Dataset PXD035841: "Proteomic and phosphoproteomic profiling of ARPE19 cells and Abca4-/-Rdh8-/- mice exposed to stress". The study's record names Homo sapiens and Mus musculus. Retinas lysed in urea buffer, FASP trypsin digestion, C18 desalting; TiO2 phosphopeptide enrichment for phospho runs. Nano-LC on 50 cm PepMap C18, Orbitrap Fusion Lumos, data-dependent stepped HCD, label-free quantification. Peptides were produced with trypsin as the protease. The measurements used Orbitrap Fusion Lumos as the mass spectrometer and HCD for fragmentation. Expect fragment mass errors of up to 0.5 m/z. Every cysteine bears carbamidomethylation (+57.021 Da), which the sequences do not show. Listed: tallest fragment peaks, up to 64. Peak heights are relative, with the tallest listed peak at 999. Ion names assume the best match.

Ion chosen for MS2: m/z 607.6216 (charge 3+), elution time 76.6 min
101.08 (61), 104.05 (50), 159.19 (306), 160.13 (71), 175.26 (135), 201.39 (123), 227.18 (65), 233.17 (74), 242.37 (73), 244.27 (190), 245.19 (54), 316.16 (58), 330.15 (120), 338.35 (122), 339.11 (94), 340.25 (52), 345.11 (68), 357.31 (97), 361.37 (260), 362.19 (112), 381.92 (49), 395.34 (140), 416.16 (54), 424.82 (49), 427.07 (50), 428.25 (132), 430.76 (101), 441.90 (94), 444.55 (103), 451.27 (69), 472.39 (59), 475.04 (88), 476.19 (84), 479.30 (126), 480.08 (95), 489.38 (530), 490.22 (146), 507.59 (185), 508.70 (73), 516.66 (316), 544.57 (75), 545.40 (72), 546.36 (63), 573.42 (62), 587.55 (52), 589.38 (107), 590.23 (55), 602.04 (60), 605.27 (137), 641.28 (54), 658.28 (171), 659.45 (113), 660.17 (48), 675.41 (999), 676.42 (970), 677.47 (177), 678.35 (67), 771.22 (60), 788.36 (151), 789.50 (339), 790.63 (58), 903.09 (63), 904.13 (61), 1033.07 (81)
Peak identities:
mz,ion
175.26,y1
361.37,y2
489.38,y3
675.41,y4
338.35,y4++
233.17,b2
605.27,b5
789.50,b7
395.34,b7++
472.39,y3-NH3
330.15,b3-H2O
516.66,y7++ or b9++
159.19,imm. W
490.22,y3 13C
790.63,b7 13C
Top hit: MTDQEAIQDLWQWR via the M+1 peak
Confidence: 0.90
Also possible: (+42.01)-MAEAASGAGGTSLEGERGK (confidence 0.05)
Molecular formula: C80H118N22O25S
Explained intensity: 42%
Order not shown by the fragments: M1-T2, D3-E5, A6-I7, Q8-L10